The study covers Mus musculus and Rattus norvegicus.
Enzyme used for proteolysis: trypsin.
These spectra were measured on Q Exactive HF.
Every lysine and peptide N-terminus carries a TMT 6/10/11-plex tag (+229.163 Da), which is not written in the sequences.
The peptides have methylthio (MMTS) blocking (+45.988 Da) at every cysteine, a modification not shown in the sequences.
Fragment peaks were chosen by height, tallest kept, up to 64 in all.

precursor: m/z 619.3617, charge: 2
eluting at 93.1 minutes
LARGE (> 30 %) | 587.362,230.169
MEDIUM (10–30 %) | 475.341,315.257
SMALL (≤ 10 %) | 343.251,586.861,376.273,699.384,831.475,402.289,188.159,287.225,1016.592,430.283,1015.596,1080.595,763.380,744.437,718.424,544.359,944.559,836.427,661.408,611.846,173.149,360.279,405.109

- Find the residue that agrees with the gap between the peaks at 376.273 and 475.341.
  The gap is 99.068, which matches valine (V), residue mass 99.068.

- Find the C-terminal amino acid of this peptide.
  That is lysine (K).

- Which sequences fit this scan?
  ISM[Oxidation]ADVK
Probability correct: 99%

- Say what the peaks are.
  376.273 → y1
475.341 → y2
661.408 → y4
343.251 → b1
430.283 → b2
763.380 → b5
744.437 → y5-CH4SO
831.475 → y6-CH4SO
699.384 → b5-CH4SO
315.257 → a1
402.289 → a2
587.362 → parent-CH4SO(2+)
230.169 → intact tag

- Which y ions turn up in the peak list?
  y1, y2 and y4.

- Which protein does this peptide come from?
  Scaffold protein ILK (Ilk, O55222, Mus musculus), residues 335 to 341; the same sequence is also encoded elsewhere (other genes: 1).

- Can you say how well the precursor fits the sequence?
  From the calculated m/z, 619.3650, an error of -5.3 ppm follows.

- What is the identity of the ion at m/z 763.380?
  Peak at m/z 763.380, assigned b5: the first 5 residues (ISMAD), charge 1+.